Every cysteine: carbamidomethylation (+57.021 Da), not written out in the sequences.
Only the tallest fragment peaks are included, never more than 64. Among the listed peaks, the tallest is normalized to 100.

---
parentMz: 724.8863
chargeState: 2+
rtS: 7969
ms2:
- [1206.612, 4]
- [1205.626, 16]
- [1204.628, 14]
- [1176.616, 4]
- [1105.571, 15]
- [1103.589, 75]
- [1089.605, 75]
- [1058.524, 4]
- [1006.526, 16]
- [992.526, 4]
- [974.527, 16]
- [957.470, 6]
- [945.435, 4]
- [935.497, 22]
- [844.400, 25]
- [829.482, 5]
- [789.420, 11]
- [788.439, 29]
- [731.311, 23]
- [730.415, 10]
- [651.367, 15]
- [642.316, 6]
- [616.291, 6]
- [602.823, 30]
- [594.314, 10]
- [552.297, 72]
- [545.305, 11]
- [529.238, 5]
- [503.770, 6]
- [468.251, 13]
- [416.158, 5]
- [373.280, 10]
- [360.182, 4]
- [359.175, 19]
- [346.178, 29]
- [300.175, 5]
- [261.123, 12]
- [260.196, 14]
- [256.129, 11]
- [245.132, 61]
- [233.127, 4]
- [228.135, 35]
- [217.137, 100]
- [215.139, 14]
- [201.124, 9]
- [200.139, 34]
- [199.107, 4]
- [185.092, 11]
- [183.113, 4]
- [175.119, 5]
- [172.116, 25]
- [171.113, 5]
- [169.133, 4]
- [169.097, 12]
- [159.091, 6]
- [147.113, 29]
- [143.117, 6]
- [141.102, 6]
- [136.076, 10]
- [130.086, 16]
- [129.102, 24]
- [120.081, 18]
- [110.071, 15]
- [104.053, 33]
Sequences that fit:
1. MLTPAFHYDILK	99%
PTMs: none
Calculated monoisotopic mass: 1447.7534 Da
Cleavages seen: 8 of 11
Peaks accounted for: 147.113 [y1], 260.196 [y2], 373.280 [y3], 651.367 [y5], 935.497 [y7], 468.251 [y7^2], 1006.526 [y8], 503.770 [y8^2], 1103.589 [y9], 552.297 [y9^2], 1204.628 [y10], 602.823 [y10^2], 245.132 [b2], 346.178 [b3], 129.102 [y1-18], 130.086 [y1-17], 217.137 [a2], 141.102 [int(PA-28)], 169.097 [int(PA)], 171.113 [int(TP-28)], 199.107 [int(TP)], 215.139 [int(LT)], 416.158 [int(HYD)], 529.238 [int(HYDI)], 616.291 [int(PAFHY)], 731.311 [int(PAFHYD)], 104.053 [imm. M], 110.071 [imm. H], 120.081 [imm. F], 136.076 [imm. Y], 1205.626 [y10+i]

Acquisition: The sample was prepared from Homo sapiens. Experimental condition: method: Q Exactive, LC-MS/MS. Proteins were cut into peptides with trypsin. The peptide ions were fragmented by HCD.